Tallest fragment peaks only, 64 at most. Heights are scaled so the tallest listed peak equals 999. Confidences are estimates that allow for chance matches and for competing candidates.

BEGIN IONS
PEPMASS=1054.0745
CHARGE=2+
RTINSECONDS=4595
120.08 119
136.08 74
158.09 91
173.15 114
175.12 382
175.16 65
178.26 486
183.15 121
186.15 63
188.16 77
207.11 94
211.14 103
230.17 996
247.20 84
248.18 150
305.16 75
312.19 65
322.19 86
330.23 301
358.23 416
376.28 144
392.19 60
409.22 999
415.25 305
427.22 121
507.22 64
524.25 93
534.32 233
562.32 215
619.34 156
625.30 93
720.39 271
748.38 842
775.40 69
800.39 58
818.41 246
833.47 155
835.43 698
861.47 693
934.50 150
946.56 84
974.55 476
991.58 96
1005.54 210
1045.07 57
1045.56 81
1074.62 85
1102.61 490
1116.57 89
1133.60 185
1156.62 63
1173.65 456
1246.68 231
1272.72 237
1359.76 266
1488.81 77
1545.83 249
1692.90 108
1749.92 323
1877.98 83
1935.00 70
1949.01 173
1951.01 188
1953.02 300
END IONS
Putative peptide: (tmt)-QGFGELLQAVPLTDSFR (confidence 0.99)
Molecular formula: C93[13C]4H152N23[15N]O28 | Precursor mass error: +1.5 ppm | Explained intensity: 83% | Cleavages seen: 15 of 16 | Protein: DNA repair nuclease/redox regulator APEX1 (APE, Q9Z2J2) | Location: 237-253 | Protein's organism: Cricetulus griseus | Measured neutral mass: 2106.134 Da
Ions assigned: 120.08: immonium F, 158.09: y1-NH3, 175.12: y1, 183.15: internal PL-CO, 211.14: internal PL, 230.17: tag ion, 305.16: y2-NH3, 312.19: internal PLT, 322.19: y2, 330.23: a1, 358.23: b1, 392.19: y3-NH3, 409.22: y3, 415.25: b2, 427.22: internal PLTD, 507.22: y4-NH3, 524.25: y4, 534.32: a3, 562.32: b3, 619.34: b4, 625.30: y5, 720.39: a5, 748.38: b5, 818.41: y7-NH3, 833.47: a6, 835.43: y7, 861.47: b6, 934.50: y8, 946.56: a7, 974.55: b7, 1005.54: y9, 1045.07: parent-H2O 2+, 1045.56: parent-NH3 2+, 1074.62: a8, 1102.61: b8, 1116.57: y10-NH3, 1133.60: y10, 1156.62: b9-NH3, 1173.65: b9, 1246.68: y11, 1272.72: b10, 1359.76: y12, 1488.81: y13, 1545.83: y14, 1692.90: y15, 1749.92: y16

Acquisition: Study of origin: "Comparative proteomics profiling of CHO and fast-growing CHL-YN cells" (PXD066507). The sample was obtained from Cricetulus griseus. Conditions of this sample: tmt channels: CHO-K1-IgG cells, CHL-YN-IgG cells, lung tissue (triplicates); fraction: 12. Protein cleavage by trypsin. Instrument: Orbitrap Fusion Lumos (fragmentation by HCD).